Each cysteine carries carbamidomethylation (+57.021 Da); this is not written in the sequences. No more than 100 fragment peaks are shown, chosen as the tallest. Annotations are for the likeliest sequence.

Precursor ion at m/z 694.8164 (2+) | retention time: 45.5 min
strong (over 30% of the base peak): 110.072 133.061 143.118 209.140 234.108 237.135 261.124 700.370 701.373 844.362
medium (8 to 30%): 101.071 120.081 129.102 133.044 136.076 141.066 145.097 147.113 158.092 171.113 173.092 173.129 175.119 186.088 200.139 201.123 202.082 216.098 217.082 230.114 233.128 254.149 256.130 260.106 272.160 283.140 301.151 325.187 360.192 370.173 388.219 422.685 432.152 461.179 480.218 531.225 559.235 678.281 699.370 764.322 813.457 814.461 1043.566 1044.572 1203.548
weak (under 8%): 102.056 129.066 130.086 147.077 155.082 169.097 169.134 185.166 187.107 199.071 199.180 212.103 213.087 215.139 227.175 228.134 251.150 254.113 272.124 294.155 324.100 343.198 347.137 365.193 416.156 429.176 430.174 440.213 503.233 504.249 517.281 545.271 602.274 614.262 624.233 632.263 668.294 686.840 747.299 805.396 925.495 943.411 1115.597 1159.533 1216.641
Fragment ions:
y1: 175.119
y7: 844.362
y7^2: 422.685
y10: 1203.548
y10^2: 602.274
b2: 186.088
b3: 283.140
b5: 545.271
b4-NH3: 429.176
a2: 158.092
imm E: 102.056
imm C(cam): 133.044
imm Y: 136.076
Proposed peptides:
1. NAPYVPCAPEDR (fairly high, 90%)
Error: -0.6 ppm
Share of listed intensity explained: 18%
Bonds covered: 4 of 11
Protein: Uncharacterized protein (GL50803_0016602, A8B942)
Protein positions: 677-688
Observed mass: 1387.618 Da
Residues the ladder does not order: N1-A2, Y4-V5, P6-D11

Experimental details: Source organism: Giardia lamblia ATCC 50803. Experimental condition: material: trophozoite cells; medium: TYI-S-33; strain: WB-C6; genotype: parental, metronidazole sensitive. Proteins were digested with trypsin. The mass spectrometer used was Q Exactive Plus, with HCD as the fragmentation method.